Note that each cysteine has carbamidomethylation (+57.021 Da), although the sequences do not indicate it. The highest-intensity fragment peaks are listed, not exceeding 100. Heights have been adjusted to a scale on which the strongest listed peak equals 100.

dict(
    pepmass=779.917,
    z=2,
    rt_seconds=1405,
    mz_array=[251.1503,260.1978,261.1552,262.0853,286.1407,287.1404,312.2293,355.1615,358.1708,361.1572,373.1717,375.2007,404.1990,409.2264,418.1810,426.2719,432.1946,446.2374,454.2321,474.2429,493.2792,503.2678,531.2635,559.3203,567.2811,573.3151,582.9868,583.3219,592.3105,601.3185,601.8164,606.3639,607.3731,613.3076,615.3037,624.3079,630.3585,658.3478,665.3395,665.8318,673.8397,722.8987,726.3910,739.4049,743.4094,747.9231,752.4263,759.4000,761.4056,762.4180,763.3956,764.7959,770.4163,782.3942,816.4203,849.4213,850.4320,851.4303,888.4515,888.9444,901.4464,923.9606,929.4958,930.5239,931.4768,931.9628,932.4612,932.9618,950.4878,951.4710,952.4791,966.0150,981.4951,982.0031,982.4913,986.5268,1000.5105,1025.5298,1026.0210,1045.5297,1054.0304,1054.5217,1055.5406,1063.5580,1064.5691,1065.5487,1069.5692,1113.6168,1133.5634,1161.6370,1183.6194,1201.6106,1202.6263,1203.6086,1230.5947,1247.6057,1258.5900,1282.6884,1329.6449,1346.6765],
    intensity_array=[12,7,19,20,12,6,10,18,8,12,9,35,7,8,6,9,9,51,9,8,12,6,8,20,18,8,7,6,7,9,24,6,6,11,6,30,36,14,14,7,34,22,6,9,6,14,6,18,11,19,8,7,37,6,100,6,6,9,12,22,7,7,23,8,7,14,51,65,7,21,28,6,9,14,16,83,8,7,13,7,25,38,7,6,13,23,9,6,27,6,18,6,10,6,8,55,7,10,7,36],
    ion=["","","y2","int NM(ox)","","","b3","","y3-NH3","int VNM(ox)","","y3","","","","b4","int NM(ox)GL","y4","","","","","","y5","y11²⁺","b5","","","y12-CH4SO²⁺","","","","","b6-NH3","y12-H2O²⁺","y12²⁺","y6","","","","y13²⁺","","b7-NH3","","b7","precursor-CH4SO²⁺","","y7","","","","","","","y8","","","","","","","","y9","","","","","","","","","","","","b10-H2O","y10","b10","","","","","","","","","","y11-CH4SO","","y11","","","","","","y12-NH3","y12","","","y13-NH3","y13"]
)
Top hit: IVVNM(ox)GLGEALANNK (99%)
Mods: oxidation on M5
Protein: Large ribosomal subunit protein uL5 (rplE, Q1D763)
Protein positions: 29-43
Taxon: Myxococcus xanthus
Observed mass: 1557.819 Da
Residues whose order the peaks leave open: I1-V2, N14-K15
Likely also present: EILHLTAGCSVISR, 2+, precursor 778.42. Ions: b4 493.2792, b5 606.3639, y8 849.4213, y10 1063.5580

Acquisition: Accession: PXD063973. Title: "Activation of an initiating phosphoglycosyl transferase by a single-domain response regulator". Origin (species): Myxococcus xanthus DK 1622. Conditions of this sample: strain: DK1622 background; material: cells. The digestion used trypsin. The instrument in this experiment was Orbitrap Exploris 480; ions were fragmented by HCD.